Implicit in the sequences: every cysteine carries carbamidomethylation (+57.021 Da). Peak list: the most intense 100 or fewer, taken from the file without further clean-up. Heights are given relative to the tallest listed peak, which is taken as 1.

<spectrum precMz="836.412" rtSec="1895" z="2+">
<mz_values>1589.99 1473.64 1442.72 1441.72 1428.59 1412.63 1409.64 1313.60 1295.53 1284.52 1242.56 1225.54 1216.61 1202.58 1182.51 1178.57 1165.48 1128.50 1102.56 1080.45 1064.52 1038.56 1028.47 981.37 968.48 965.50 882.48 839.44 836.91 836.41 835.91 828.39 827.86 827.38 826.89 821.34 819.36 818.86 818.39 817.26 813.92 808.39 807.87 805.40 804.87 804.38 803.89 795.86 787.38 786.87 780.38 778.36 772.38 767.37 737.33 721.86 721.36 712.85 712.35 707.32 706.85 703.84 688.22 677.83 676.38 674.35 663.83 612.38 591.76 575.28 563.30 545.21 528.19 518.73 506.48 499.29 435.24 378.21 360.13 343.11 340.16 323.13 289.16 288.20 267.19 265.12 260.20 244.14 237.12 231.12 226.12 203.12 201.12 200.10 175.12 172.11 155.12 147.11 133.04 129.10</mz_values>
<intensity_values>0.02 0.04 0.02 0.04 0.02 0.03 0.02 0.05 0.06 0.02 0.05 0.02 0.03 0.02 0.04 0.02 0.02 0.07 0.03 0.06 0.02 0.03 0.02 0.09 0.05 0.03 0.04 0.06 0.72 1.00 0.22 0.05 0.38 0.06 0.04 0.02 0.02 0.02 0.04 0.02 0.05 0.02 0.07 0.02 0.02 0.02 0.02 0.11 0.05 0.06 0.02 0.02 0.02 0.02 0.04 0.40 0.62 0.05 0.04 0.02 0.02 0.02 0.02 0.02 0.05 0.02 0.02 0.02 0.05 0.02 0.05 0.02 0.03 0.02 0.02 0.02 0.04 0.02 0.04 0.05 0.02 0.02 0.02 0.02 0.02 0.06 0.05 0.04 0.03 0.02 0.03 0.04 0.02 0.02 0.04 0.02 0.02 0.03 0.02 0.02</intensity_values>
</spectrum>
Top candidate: VMPQNHSFLENDLK
ID confidence: confident, 99%
Runners-up: none
PTMs: none; Order taken from the database: P3-Q4, S7-D12
Assigned peaks: 147.11 is y1 +K; 260.20 is y2 +L; 965.50 is y8; 1102.56 is y9 +H; 1216.61 is y10 +N; 1441.72 is y12 +PQ; 721.36 is y12^2+; 786.87 is y13^2+ +M; 231.12 is b2 +VM; 707.32 is b6; 1412.63 is b12; 129.10 is y1-18; 663.83 is y11-18^2+; 712.35 is y12-18^2+; 712.85 is y12-17^2+; 778.36 is y13-17^2+; 203.12 is a2; 836.41 is precursor^2+; 340.16 is internal-PQN; 721.86 is y12^2+ M+1; 787.38 is y13^2+ M+1; 836.91 is precursor^2+ M+1; 1442.72 is y12 M+1

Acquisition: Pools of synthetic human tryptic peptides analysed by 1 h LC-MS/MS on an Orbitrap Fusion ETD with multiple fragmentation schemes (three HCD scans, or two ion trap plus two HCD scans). Conditions of this sample: run type: standard. Fragmentation by HCD. Sample: chemically synthesised peptides.